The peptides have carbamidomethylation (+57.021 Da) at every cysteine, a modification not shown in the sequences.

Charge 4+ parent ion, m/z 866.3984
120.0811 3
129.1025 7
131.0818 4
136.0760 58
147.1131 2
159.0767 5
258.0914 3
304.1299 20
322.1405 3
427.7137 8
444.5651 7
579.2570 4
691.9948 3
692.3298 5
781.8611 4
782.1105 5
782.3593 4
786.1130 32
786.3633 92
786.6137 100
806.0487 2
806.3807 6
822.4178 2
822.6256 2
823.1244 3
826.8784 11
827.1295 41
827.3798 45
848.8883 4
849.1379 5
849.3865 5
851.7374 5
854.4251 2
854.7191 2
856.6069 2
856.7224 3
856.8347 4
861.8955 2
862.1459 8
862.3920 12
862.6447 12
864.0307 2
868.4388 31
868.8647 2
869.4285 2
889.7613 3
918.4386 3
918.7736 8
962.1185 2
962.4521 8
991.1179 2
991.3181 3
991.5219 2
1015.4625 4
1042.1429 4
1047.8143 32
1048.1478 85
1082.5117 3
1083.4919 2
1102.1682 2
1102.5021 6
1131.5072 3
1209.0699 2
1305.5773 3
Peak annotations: {"147.1131": "y_1 +K", "579.2570": "y_5", "854.4251": "y_7 +FK", "427.7137": "y_7++", "1083.4919": "y_9 +ND", "691.9948": "y_17+++", "806.0487": "y_21+++", "851.7374": "y_22+++ +H", "918.4386": "y_24+++ +SL", "1015.4625": "y_26+++ +CM", "1047.8143": "y_27+++ +P", "786.1130": "y_27++++", "1102.1682": "y_28+++ +Y", "826.8784": "y_28++++", "159.0767": "b_2 +AS", "322.1405": "b_3 +Y", "129.1025": "y_1-H2O", "304.1299": "b_3-H2O", "131.0818": "a_2", "861.8955": "precursor-H2O++++", "862.1459": "precursor-NH3++++", "120.0811": "imm(F)", "136.0760": "imm(Y)", "692.3298": "y_17+++ iso1", "786.3633": "y_27++++ iso1", "786.6137": "y_27++++ iso2", "806.3807": "y_21+++ iso1", "827.1295": "y_28++++ iso1", "827.3798": "y_28++++ iso2", "862.3920": "precursor-NH3++++ iso1", "862.6447": "precursor-NH3++++ iso2", "918.7736": "y_24+++ iso1", "1048.1478": "y_27+++ iso1", "1102.5021": "y_28+++ iso1"}
Ranked matches: {"ASYPCMSLHGGIDQYDRDSIINDFKNGTCK": 0.90}
Chemical formula: C146H224N42O50S3; Precursor mass error: +6.0 ppm; Cleavages seen: 11 of 29; Source protein: Probable ATP-dependent RNA helicase DDX46 (DDX46, Q7L014); Species: Homo sapiens; Precursor neutral mass: 3461.564 Da

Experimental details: The sample was obtained from Homo sapiens. Experimental condition: clinical group: histologically normal; time: fetal; material: ovary; extract: basic reversed-phase peptide fractionation; method: basic reversed-phase fractionation, LTQ Orbitrap Velos; fraction: 22. Proteolysis: trypsin. MS2 fragmentation method: HCD.